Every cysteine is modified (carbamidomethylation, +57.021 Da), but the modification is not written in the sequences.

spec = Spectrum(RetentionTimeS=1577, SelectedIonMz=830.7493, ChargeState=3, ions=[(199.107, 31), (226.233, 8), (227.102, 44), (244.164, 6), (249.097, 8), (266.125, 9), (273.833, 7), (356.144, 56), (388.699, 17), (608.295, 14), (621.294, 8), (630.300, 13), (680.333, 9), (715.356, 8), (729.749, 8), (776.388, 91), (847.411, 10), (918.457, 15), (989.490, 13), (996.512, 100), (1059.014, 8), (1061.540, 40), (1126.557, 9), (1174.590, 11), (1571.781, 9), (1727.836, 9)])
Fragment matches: 199.107 (int(PE-CO)) | 227.102 (int(PE)) | 356.144 (int(PEE)) | 388.699 (y8++) | 608.295 (y6) | 776.388 (y8) | 847.411 (y9) | 918.457 (y10) | 989.490 (y11) | 996.512 (y20++) | 1571.781 (b15)
Suggested sequence: AAPEEPQQRPPEAVAAAPAGTTSSR via the M+1 peak
Confidence in the match: 90%
Molecular formula: C104H169N33O38
Calculated monoisotopic mass: 2488.2306 Da
Bonds covered: 6 of 24
Protein's organism: Homo sapiens

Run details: The biological source of the sample is Homo sapiens. The sample: clinical group: rheumatoid arthritis; material: CD4+ T cells; method: LC-MS/MS Q Exactive. The protease here was trypsin. MS/MS fragmentation: HCD.